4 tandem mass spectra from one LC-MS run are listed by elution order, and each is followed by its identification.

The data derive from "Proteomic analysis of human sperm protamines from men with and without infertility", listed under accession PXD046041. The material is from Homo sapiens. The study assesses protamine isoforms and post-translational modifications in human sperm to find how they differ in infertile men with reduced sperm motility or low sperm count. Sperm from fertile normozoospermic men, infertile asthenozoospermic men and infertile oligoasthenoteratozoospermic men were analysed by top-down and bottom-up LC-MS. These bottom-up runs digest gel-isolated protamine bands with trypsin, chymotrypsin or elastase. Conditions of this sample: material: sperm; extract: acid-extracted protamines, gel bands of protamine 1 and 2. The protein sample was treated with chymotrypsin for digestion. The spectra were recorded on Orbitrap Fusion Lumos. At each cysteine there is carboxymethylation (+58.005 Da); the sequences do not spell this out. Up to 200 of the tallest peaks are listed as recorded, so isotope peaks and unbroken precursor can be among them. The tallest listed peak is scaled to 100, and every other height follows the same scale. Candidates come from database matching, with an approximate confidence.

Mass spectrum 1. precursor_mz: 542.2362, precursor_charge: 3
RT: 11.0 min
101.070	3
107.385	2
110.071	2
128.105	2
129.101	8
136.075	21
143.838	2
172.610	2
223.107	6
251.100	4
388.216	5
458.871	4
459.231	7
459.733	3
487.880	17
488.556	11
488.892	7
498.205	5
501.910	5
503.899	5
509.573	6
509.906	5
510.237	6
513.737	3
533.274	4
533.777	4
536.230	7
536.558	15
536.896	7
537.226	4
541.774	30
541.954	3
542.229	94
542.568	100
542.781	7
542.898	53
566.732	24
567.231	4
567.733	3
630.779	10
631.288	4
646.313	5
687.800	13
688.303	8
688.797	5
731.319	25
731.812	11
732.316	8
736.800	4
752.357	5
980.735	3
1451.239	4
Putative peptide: YSNKHCRGSTPRC [90%]
Interpreted peaks: imm(H) at 110.071, imm(Y) at 136.075, a2 at 223.107, b2 at 251.100, y11^3 at 458.871, y12^3 at 487.880, y8^2 at 498.205, prec-H2O^3 at 536.230, prec-NH3^3 at 536.558, prec-NH3^3 isotope at 536.896, prec-NH3^3 2nd isotope at 537.226, y9^2 at 566.732, y9^2 isotope at 567.231, y9^2 2nd isotope at 567.733, y10^2 at 630.779, y11^2 at 687.800, y11^2 isotope at 688.303, y12^2 at 731.319

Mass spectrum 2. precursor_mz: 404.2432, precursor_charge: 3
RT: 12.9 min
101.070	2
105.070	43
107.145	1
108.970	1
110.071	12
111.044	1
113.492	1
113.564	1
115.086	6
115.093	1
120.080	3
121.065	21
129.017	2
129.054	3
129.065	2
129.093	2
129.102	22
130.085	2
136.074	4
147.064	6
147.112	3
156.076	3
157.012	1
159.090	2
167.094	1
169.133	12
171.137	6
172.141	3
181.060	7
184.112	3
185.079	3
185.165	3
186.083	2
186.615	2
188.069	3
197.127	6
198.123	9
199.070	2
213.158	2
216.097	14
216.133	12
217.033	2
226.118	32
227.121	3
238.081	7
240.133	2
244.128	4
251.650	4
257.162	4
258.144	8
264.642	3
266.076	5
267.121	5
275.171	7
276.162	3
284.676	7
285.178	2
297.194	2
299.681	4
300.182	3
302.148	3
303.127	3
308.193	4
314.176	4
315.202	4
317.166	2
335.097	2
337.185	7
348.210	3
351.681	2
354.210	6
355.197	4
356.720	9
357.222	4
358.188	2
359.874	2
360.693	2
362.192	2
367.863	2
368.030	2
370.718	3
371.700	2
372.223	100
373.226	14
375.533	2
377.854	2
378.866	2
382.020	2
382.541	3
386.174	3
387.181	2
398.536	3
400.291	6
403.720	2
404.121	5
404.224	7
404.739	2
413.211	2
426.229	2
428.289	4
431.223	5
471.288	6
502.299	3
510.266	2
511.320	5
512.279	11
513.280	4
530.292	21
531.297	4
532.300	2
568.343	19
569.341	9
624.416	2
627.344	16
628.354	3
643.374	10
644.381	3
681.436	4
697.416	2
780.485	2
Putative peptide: SQSKVLPVPQK [99%]
Interpreted peaks: imm(Q) at 101.070, y1-H2O at 129.102, y1-NH3 at 130.085, y1 at 147.112, y3^2 at 186.615, b2-NH3 at 199.070, b2 at 216.097, y2-H2O at 257.162, y2-NH3 at 258.144, y2 at 275.171, y5-NH3^2 at 276.162, y5^2 at 284.676, y5^2 isotope at 285.178, int SKV-H2O at 297.194, b3 at 303.127, int SKV at 315.202, y3-H2O at 354.210, y3-NH3 at 355.197, b7^2 at 370.718, y3 at 372.223, y3 isotope at 373.226, b4-H2O at 413.211, int SKVL at 428.289, b4 at 431.223, y4 at 471.288, a5 at 502.299, b5-H2O at 512.279, b5-H2O isotope at 513.280, b5 at 530.292, b5 isotope at 531.297, b5 2nd isotope at 532.300, y5 at 568.343, b6 at 643.374, b6 isotope at 644.381

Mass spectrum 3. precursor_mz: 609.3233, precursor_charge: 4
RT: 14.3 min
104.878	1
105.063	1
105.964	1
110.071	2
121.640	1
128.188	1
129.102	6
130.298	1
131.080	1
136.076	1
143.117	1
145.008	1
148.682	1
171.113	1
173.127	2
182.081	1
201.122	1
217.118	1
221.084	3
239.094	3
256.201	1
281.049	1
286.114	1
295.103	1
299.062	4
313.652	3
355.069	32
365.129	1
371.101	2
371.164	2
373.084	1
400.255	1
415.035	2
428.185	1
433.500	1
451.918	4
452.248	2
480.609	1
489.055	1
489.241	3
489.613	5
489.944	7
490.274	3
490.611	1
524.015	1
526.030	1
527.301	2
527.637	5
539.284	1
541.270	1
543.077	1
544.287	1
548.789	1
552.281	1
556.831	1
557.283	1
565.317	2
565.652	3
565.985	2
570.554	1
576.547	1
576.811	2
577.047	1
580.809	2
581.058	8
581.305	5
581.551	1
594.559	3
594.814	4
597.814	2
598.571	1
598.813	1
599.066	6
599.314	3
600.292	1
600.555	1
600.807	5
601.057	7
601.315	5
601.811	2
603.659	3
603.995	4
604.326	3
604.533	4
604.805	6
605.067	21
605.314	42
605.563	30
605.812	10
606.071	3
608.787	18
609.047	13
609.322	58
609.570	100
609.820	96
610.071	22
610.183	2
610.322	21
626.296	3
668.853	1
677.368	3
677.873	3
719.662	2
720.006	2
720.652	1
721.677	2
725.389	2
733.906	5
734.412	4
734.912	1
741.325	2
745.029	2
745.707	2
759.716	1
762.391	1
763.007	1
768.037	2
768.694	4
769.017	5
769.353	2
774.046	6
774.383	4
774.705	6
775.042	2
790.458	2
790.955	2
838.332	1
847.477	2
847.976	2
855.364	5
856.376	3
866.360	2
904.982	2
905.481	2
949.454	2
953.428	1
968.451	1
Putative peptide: RRNVKRTSPEELLNDHAREN [90%]
Interpreted peaks: imm(H) at 110.071, y5^2 at 313.652, y6^2 at 371.164, y7^2 at 428.185, b11^3 at 451.918, b11^3 isotope at 452.248, y4 at 489.241, b12^3 at 489.613, b12^3 isotope at 489.944, b12^3 2nd isotope at 490.274, b12^3 3rd isotope at 490.611, b13^3 at 527.301, b13^3 isotope at 527.637, y9^2 at 541.270, b14^3 at 565.317, b14^3 isotope at 565.652, b14^3 2nd isotope at 565.985, b15^3 at 603.659, b15^3 isotope at 603.995, b15^3 2nd isotope at 604.326, prec-H2O^4 at 604.805, prec-NH3^4 at 605.067, prec-NH3^4 isotope at 605.314, prec-NH3^4 2nd isotope at 605.563, prec-NH3^4 3rd isotope at 605.812, prec^4 at 609.322, prec^4 isotope at 609.570, prec^4 2nd isotope at 609.820, prec^4 3rd isotope at 610.071, y5 at 626.296, b11-NH3^2 at 668.853, b11^2 at 677.368, b11^2 isotope at 677.873, b12-NH3^2 at 725.389, b12^2 at 733.906, b12^2 isotope at 734.412, b12^2 2nd isotope at 734.912, y6 at 741.325, b13^2 at 790.458, b13^2 isotope at 790.955, y7-NH3 at 838.332, b14^2 at 847.477, b14^2 isotope at 847.976, y7 at 855.364, b15^2 at 904.982, b15^2 isotope at 905.481, y8 at 968.451

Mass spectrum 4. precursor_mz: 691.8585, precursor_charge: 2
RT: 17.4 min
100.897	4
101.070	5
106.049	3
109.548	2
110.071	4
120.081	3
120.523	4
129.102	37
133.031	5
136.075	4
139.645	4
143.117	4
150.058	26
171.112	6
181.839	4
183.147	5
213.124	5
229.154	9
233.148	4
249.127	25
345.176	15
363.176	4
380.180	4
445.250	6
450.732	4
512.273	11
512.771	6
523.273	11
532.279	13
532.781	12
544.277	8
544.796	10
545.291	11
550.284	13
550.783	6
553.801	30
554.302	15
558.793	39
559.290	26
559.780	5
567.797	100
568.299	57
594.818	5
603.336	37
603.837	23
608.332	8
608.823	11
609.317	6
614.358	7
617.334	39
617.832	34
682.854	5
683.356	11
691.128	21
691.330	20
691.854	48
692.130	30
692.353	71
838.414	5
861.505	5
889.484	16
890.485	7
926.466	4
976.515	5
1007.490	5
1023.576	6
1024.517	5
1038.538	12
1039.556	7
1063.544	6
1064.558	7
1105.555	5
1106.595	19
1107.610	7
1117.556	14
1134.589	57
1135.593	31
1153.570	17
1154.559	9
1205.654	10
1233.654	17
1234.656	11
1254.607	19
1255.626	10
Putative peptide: KTDLRFQSSAVM [99%]
Interpreted peaks: imm(Q) at 101.070, imm(F) at 120.081, int AV-CO at 143.117, y1 at 150.058, int AV at 171.112, b2-NH3 at 213.124, y2 at 249.127, b3 at 345.176, b7^2 at 445.250, b9-H2O^2 at 523.273, b9^2 at 532.279, b9^2 isotope at 532.781, b10-H2O^2 at 558.793, b10-H2O^2 isotope at 559.290, b10^2 at 567.797, b10^2 isotope at 568.299, b11-H2O^2 at 608.332, b11-NH3^2 at 608.823, b5 at 614.358, b11^2 at 617.334, b11^2 isotope at 617.832, prec-H2O^2 at 682.854, prec^2 at 691.854, prec^2 isotope at 692.353, b7 at 889.484, b7 isotope at 890.485, b8 at 976.515, y9 at 1038.538, b9 at 1063.544, a10 at 1106.595, b10-NH3 at 1117.556, b10 at 1134.589, b10 isotope at 1135.593, y10 at 1153.570, a11 at 1205.654, b11 at 1233.654, b11 isotope at 1234.656, y11 at 1254.607